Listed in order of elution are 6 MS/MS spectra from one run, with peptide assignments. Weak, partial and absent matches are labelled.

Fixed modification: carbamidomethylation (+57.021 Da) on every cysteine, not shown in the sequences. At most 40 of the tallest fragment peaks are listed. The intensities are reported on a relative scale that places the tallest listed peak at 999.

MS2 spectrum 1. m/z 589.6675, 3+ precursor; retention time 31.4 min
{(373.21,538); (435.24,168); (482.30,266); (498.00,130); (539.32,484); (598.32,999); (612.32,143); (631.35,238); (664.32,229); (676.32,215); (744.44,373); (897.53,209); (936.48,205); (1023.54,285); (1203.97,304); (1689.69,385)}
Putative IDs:
1. LPSHPVIPTGGIPQPEK	strong
Elemental formula: C81H131N21O23
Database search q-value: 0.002
Measured neutral mass: 1765.981 Da
Identified fragments: {"598.32": "y5+", "373.21": "y3+", "744.44": "b7+", "1023.54": "y10+", "631.35": "b6+", "435.24": "b4+"}

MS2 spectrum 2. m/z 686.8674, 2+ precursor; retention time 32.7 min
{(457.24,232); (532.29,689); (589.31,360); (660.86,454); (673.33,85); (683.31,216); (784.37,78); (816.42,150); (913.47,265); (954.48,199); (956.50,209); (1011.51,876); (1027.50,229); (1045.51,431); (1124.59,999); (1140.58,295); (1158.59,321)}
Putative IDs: none found
Measured neutral mass: 1371.720 Da

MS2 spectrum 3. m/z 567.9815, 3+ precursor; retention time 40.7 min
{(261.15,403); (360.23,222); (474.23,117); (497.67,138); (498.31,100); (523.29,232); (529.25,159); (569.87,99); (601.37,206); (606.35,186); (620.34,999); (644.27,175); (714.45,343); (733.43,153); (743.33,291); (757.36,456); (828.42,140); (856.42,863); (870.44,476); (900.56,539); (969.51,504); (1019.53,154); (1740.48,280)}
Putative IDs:
1. VLDYHDLLLPYVNK	very strong
Elemental formula: C81H124N18O22
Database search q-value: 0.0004
Measured neutral mass: 1700.923 Da
Identified fragments: {"620.34": "y5+", "856.42": "b7+", "969.51": "b8+", "261.15": "y2+", "743.33": "b6+", "523.29": "y4+", "360.23": "y3+", "606.35": "y10++", "529.25": "internal LDYH", "733.43": "y6+"}

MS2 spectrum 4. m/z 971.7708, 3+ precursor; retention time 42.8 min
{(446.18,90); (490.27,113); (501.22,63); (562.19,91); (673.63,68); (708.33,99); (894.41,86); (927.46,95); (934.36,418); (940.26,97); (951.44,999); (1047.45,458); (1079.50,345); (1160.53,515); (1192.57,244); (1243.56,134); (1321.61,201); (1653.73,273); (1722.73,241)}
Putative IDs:
1. HYYPDEELITSDEELQGWW(+31.99)SEVR	very weak
Measured neutral mass: 2912.291 Da
Identified fragments: {"951.44": "y7+", "1160.53": "b9+", "1047.45": "b8+", "934.36": "b7+", "1079.50": "y8+", "1192.57": "y9+", "1321.61": "y10+", "1243.56": "b10-H2O+", "490.27": "y4+", "708.33": "y5+", "446.18": "b3-H2O+", "894.41": "y6+"}

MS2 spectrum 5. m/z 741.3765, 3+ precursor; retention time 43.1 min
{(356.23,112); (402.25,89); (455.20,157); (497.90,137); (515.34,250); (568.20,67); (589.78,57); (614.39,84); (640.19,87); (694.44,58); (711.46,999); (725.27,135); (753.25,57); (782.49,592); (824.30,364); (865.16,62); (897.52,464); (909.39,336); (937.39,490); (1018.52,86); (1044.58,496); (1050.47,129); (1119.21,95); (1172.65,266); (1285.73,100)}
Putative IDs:
1. ALGEAQDDILQFDAPVLINR plus an aluminium ion in place of three protons (+23.958 Da), site not determined	strong
Measured neutral mass: 2221.108 Da
Identified fragments: {"711.46": "y6+", "782.49": "y7+", "1044.58": "y9+", "937.39": "b9+", "897.52": "y8+", "824.30": "b8+", "909.39": "a9+", "1172.65": "y10+", "515.34": "y4+", "1050.47": "b10+", "356.23": "y6++", "1285.73": "y11+", "402.25": "y3+", "614.39": "y5+"}

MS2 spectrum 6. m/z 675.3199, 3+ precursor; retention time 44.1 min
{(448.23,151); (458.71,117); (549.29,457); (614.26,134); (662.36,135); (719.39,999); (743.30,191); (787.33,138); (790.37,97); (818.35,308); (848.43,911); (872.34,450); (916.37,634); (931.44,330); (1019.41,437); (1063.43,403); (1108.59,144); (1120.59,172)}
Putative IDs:
1. GYITAQEEFLEGITWSR with an aluminium ion in place of three protons (+23.958 Da); the site is not settled	strong
Measured neutral mass: 2022.938 Da
Identified fragments: {"719.39": "y6+", "848.43": "y7+", "916.37": "b8+", "549.29": "y4+", "1063.43": "b9+", "448.23": "y3+", "1108.59": "y9+", "787.33": "b7+", "662.36": "y5+"}

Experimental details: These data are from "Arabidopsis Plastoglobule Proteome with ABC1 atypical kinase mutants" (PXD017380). The sample material stems from Arabidopsis thaliana. Experimental condition: strain: Col-0; time: 2.5 weeks growth; medium: soil, 16 hour photoperiod. Proteins were digested with trypsin. The instrument was Q Exactive.